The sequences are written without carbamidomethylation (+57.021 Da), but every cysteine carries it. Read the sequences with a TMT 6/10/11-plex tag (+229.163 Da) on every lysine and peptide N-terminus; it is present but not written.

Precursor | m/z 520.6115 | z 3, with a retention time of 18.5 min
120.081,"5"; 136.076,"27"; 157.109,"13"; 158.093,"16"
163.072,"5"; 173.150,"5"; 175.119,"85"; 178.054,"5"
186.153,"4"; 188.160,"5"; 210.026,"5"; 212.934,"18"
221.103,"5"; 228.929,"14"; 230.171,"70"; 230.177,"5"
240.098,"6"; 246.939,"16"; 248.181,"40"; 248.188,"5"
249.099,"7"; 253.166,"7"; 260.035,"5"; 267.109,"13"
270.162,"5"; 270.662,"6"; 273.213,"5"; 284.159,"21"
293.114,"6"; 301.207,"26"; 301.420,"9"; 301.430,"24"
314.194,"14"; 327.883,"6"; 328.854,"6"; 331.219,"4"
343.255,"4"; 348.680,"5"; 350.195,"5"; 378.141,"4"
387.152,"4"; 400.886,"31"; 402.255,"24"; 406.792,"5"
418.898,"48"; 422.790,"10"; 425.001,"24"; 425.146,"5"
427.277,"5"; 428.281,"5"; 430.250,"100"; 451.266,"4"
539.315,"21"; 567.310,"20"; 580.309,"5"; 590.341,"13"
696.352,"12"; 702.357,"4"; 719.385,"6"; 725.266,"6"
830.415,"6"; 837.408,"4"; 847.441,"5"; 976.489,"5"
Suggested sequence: AEHEQEYIRR
Certainty: 0.99
Not ruled out: none in contention
PTMs: only the fixed ones
Formula: C64[13C]4H107N20[15N]O21
Intensity explained: 58%
Bond coverage: 6 of 9
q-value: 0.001
Species: Mus musculus
Measured neutral mass: 1558.813 Da
Residues the ladder does not order: Q5-I8
Peak identities:
120.081,"5" "none"; 136.076,"27" "imm(Y)"; 157.109,"13" "y1-H2O"; 158.093,"16" "y1-NH3"
163.072,"5" "none"; 173.150,"5" "none"; 175.119,"85" "y1"; 178.054,"5" "none"
186.153,"4" "none"; 188.160,"5" "none"; 210.026,"5" "none"; 212.934,"18" "none"
221.103,"5" "none"; 228.929,"14" "none"; 230.171,"70" "whole tag"; 230.177,"5" "none"
240.098,"6" "none"; 246.939,"16" "none"; 248.181,"40" "none"; 248.188,"5" "none"
249.099,"7" "internal EH-H2O"; 253.166,"7" "none"; 260.035,"5" "none"; 267.109,"13" "internal EH"
270.162,"5" "none"; 270.662,"6" "none"; 273.213,"5" "a1"; 284.159,"21" "b3²⁺"
293.114,"6" "internal EY"; 301.207,"26" "b1"; 301.420,"9" "none"; 301.430,"24" "none"
314.194,"14" "y2-NH3"; 327.883,"6" "none"; 328.854,"6" "none"; 331.219,"4" "y2"
343.255,"4" "none"; 348.680,"5" "b4²⁺"; 350.195,"5" "none"; 378.141,"4" "none"
387.152,"4" "internal EQE"; 400.886,"31" "none"; 402.255,"24" "a2"; 406.792,"5" "none"
418.898,"48" "none"; 422.790,"10" "none"; 425.001,"24" "none"; 425.146,"5" "none"
427.277,"5" "y3-NH3"; 428.281,"5" "none"; 430.250,"100" "b2"; 451.266,"4" "none"
539.315,"21" "a3"; 567.310,"20" "b3"; 580.309,"5" "none"; 590.341,"13" "y4-NH3"
696.352,"12" "b4"; 702.357,"4" "none"; 719.385,"6" "y5-NH3"; 725.266,"6" "none"
830.415,"6" "none"; 837.408,"4" "none"; 847.441,"5" "y6-NH3"; 976.489,"5" "y7-NH3"

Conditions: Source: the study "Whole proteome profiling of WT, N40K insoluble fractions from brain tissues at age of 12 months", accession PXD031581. Sample origin: Mus musculus. Conditions of this sample: run type: fraction series; material: hippocampus; time: 12 months of age; extract: RIPA-insoluble fraction (8 M urea, 2% SDS); tmt mix: wild type and N40K transgenic; fraction: 15. Protease: trypsin. Fragmentation by HCD; spectra measured on Q Exactive HF.